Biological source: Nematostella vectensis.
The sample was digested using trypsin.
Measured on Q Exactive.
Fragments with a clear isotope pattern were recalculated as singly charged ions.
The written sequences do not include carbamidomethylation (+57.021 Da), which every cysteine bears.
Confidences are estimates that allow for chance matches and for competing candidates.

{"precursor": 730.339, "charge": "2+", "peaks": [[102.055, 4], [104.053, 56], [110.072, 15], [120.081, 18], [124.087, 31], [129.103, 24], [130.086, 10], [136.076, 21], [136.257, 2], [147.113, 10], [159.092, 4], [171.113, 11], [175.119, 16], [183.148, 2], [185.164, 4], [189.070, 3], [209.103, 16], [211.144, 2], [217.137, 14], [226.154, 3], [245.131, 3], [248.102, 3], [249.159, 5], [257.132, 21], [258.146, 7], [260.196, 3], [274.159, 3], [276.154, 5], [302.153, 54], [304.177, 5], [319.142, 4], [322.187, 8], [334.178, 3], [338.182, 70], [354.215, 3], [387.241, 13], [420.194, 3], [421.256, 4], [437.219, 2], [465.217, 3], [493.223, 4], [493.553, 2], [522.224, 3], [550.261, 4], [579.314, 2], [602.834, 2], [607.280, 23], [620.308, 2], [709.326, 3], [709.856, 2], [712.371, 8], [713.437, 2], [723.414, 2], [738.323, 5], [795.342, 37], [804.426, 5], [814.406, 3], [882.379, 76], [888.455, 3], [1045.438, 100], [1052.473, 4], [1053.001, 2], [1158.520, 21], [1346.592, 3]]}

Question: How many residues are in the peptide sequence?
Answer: 13 residues in total.

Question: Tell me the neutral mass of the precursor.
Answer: Using (m/z − 1.00728) × 2, the mass is 1458.663 Da.

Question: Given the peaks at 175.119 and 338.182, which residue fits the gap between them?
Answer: Difference 163.063, in line with tyrosine (Y) (residue mass 163.063).

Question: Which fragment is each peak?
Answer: M immonium at 104.053; Y immonium at 136.076; b2+ at 171.113; y1+ at 175.119; internal-GM at 189.070; internal-MI-CO at 217.137; internal-MI at 245.131; a3+ at 274.159; b3+ at 302.153; y2+ at 338.182; internal-GMIY at 465.217; y4+ at 550.261; y5+ at 607.280; y6+ at 738.323; y7+ at 795.342; y8+ at 882.379; y9+ at 1045.438; y10+ at 1158.520; y12+ at 1346.592

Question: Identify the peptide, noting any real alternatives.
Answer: IGMIYSGMGPDYR
Chance of being right: 0.99
Not ruled out: -

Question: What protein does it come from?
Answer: Proteasome subunit alpha type (NEMVEDRAFT_v1g165493, A7S263), residues 71 to 83.

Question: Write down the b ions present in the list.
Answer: b2 and b3.

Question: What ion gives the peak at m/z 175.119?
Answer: The signal at m/z 175.119 is annotated y1+: the last residue (R), charge 1+.